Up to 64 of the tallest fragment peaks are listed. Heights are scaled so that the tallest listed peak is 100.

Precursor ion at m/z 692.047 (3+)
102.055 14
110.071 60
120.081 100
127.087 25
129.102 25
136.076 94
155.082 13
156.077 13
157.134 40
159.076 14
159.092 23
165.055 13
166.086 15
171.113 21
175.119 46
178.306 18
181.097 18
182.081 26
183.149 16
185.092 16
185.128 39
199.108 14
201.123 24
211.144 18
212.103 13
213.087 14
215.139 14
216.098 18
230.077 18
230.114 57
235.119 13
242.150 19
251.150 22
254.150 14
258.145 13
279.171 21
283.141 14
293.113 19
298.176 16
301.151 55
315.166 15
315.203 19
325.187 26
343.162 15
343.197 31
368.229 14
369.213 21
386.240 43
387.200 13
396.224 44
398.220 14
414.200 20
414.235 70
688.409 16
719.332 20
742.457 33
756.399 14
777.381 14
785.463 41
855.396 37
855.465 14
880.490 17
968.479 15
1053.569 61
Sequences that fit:
- ITITQYTSLPTVQIQPDR (0.90)
PTMs: none
Elemental formula: C92H152N24O30
Calculated monoisotopic mass: 2073.1106 Da
Bond coverage: 6 of 17
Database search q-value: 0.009
Protein match: Basement membrane-specific heparan sulfate proteoglycan core protein (O3P69_003490, A0AAW0UMJ9)
Species: Scylla paramamosain
Neutral mass: 2073.119 Da
Ion assignments: Imm-Y 136.076 | y1 175.119 | b2 215.139 | y3 387.200 | y6 756.399 | y7 855.465 | y9 1053.569

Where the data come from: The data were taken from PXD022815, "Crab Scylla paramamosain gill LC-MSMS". The biological source of the sample is Scylla paramamosain. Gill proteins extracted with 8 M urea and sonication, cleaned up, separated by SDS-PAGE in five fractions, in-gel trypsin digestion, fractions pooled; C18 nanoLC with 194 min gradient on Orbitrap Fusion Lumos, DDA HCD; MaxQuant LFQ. Peptides were produced with trypsin as the protease. Run on Orbitrap Fusion Lumos, fragmented with HCD.